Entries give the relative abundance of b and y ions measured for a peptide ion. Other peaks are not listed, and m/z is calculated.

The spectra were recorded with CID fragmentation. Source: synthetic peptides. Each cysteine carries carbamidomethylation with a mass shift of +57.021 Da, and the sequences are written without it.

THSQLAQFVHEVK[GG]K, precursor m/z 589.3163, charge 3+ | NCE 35
195.13	7	y2²⁺
239.11	25	b2
244.66	4	y3²⁺
309.18	1	y4²⁺
326.15	3	b3
377.71	12	y5²⁺
383.70	1	b7²⁺
389.25	5	y2
427.25	3	y6²⁺
454.20	1	b4
457.23	7	b8²⁺
488.32	8	y3
500.78	2	y7²⁺
506.76	1	b9²⁺
564.81	7	y8²⁺
567.29	9	b5
575.29	8	b10²⁺
600.33	7	y9²⁺
617.36	11	y4
638.33	3	b6
639.81	5	b11²⁺
656.87	9	y10²⁺
689.35	4	b12²⁺
720.90	38	y11²⁺
754.42	22	y5
764.42	100	y12²⁺
766.38	4	b7
810.42	13	b13²⁺
832.95	1	y13²⁺
853.49	4	y6
913.45	4	b8
1000.56	3	y7
1012.52	4	b9
1199.65	1	y9

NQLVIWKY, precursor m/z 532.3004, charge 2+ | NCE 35
182.08	33	y1
243.11	58	b2
310.18	48	y2
356.19	67	b3
441.76	64	b7²⁺
455.26	91	b4
475.28	4	y7²⁺
496.26	59	y3
568.35	55	b5
609.34	86	y4
708.41	64	y5
754.42	87	b6
821.49	100	y6
882.52	74	b7

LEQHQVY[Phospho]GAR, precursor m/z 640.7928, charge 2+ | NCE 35
243.13	7	b2
246.16	2	y2
303.18	22	y3
371.19	10	b3
387.17	1	y6²⁺
455.70	69	y7²⁺
508.25	41	b4
518.22	2	b8²⁺
519.73	26	y8²⁺
546.21	81	y4
584.25	13	y9²⁺
636.31	2	b5
645.28	22	y5
735.38	44	b6
773.33	13	y6
910.39	100	y7
978.41	20	b7
1035.43	3	b8
1038.45	5	y8
1106.47	18	b9

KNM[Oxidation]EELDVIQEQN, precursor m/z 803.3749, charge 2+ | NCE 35
243.15	3	b2
261.12	4	y2
390.16	7	y3
488.23	1	b8²⁺
518.22	28	y4
519.22	7	b4
544.77	2	b9²⁺
631.30	39	y5
648.27	8	b5
673.32	14	b11²⁺
730.37	11	y6
737.35	38	b12²⁺
761.35	24	b6
845.40	10	y7
876.38	19	b7
958.48	10	y8
975.45	75	b8
1087.53	5	y9
1088.53	100	b9
1216.57	37	y10
1345.63	20	b11

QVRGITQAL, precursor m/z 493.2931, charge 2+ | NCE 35
203.14	13	y2
228.13	2	b2
331.20	5	y3
379.73	2	y7²⁺
384.24	4	b3
392.23	17	b7²⁺
427.75	100	b8²⁺
429.26	3	y8²⁺
432.25	8	y4
554.34	12	b5
602.35	1	y6
655.39	9	b6
758.45	6	y7
783.45	19	b7
854.48	5	b8

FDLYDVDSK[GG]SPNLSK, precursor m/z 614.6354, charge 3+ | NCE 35
234.14	3	y2
263.10	13	b2
323.18	1	y6²⁺
347.23	2	y3
376.19	6	b3
444.25	3	y7²⁺
461.27	1	y4
487.77	15	y8²⁺
539.25	3	b4
545.28	11	y9²⁺
558.32	14	y5
594.81	18	y10²⁺
599.27	5	b9²⁺
645.36	18	y6
652.33	21	y11²⁺
654.28	6	b5
733.86	33	y12²⁺
748.34	1	b12²⁺
753.35	4	b6
790.40	100	y13²⁺
804.88	2	b13²⁺
847.92	8	y14²⁺
848.40	21	b14²⁺
868.37	4	b7
955.40	1	b8
974.53	1	y8
1089.55	1	y9

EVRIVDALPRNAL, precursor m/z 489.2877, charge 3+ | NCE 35
285.67	6	y5²⁺
392.22	2	b7²⁺
435.25	4	y8²⁺
448.76	13	b8²⁺
473.28	1	y4
570.34	27	y5
619.37	1	y11²⁺
632.36	3	b11²⁺
667.88	12	b12²⁺
668.91	100	y12²⁺
683.42	1	y6
783.44	4	b7
896.52	2	b8

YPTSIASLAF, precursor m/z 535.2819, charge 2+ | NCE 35
166.09	31	y1
237.12	13	y2
261.12	3	b2
350.21	5	y3
362.17	2	b3
437.24	10	y4
508.28	16	y5
562.29	16	b5
621.36	1	y6
633.32	14	b6
708.39	1	y7
720.36	16	b7
809.44	3	y8
833.44	28	b8
904.48	100	b9
906.49	2	y9

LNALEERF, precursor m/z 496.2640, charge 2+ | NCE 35
166.09	9	y1
228.13	45	b2
299.17	42	b3
322.19	9	y2
382.70	5	y6²⁺
412.26	19	b4
413.72	34	b7²⁺
439.72	8	y7²⁺
451.23	42	y3
541.30	11	b5
580.27	100	y4
670.34	5	b6
693.36	59	y5
764.39	98	y6
826.44	13	b7
878.44	12	y7

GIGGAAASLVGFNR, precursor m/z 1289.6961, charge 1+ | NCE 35
427.23	14	b6
436.23	20	y3
493.25	49	y4
498.27	20	b7
585.30	18	b8
592.32	86	y5
698.38	18	b9
705.40	61	y6
792.44	61	y7
797.45	36	b10
854.47	15	b11
863.47	62	y8
934.51	58	y9
1001.54	19	b12
1005.55	42	y10
1062.57	76	y11
1115.58	22	b13
1119.59	100	y12
1232.67	26	y13